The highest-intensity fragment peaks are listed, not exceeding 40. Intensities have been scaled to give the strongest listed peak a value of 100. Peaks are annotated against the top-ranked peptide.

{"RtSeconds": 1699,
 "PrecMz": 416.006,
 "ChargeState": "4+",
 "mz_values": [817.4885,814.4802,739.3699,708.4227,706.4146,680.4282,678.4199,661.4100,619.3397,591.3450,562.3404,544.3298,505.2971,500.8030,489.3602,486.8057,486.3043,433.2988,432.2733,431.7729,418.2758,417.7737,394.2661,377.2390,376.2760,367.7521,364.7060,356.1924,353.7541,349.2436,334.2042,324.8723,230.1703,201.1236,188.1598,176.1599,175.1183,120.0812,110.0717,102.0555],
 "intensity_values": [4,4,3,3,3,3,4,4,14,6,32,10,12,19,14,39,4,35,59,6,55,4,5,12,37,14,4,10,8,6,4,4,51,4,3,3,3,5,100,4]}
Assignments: 376.28 is y1 +K(tmt); 433.30 is y2 +G; 562.34 is y3 +E; 661.41 is y4 +V; 377.24 is b1 +(tmt)-F; 367.75 is b2(2+) +K(tmt); 432.27 is b3(2+) +E; 500.80 is b4(2+) +H; 334.20 is b4(3+); 544.33 is y3-18; 349.24 is a1; 102.06 is Imm-E; 110.07 is Imm-H; 120.08 is Imm-F; 230.17 is tag ion
Proposed peptides: {"(tmt)-FK(tmt)EHVEGK(tmt)": 0.99}
Elemental formula: C68[13C]12H128N15[15N]3O19; Backbone bonds with an ion: 7 of 7; Protein match: Puromycin-sensitive aminopeptidase (Npepps, Q11011)

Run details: The material is from Mus musculus. Conditions of this sample: material: skeletal muscle. The peptides come from proteins digested with trypsin. Recorded on Q Exactive HF.